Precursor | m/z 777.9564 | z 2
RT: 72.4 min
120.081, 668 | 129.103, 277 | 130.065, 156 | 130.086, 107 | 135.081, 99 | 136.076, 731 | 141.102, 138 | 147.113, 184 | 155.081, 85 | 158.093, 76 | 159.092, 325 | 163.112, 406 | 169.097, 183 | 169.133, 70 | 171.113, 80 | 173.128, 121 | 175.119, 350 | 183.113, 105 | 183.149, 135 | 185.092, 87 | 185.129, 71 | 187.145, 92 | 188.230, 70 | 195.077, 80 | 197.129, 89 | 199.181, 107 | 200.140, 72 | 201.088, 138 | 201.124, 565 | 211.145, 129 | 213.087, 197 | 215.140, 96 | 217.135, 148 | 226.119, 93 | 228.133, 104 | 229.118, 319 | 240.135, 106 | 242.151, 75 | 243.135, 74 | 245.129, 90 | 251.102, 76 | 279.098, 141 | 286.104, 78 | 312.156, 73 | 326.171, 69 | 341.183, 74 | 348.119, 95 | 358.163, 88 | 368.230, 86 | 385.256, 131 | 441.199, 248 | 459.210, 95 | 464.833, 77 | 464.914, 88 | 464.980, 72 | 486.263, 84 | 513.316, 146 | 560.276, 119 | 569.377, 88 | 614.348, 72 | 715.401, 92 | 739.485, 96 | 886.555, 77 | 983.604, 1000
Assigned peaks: 175.119 (y1), 385.256 (y3), 569.377 (y5), 739.485 (y7), 886.555 (y8), 983.604 (y9), 229.118 (b2), 358.163 (b3), 459.210 (b4), 158.093 (y1-NH3), 368.230 (y3-NH3), 441.199 (b4-H2O), 201.124 (a2), 242.151 (internal-GIA), 120.081 (imm F)
Rank 1: DLETLPFGIALPIR (prob. 90%)
Modified residues: none
Monoisotopic mass: 1553.8817 Da
Precursor mass error: +10.6 ppm
Matched intensity: 38%
Cleavages seen: 9 of 13
Source protein: Anaphase-promoting complex subunit 1 (ANAPC1, Q9H1A4)
Protein's organism: Homo sapiens
Neutral mass: 1553.898 Da
Residues the ladder does not order: D1-L2, G8-I9, A10-L11, P12-I13

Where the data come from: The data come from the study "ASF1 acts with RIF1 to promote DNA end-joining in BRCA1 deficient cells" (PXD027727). The sample was prepared from Homo sapiens. Sample conditions: strain: HEK293T; material: cells; genotype: overexpression of SFB-tagged ASF1A; treatment: bait: SFB-ASF1A; extract: tandem affinity purification. Digest: trypsin. Run on Q Exactive HF, fragmented with HCD.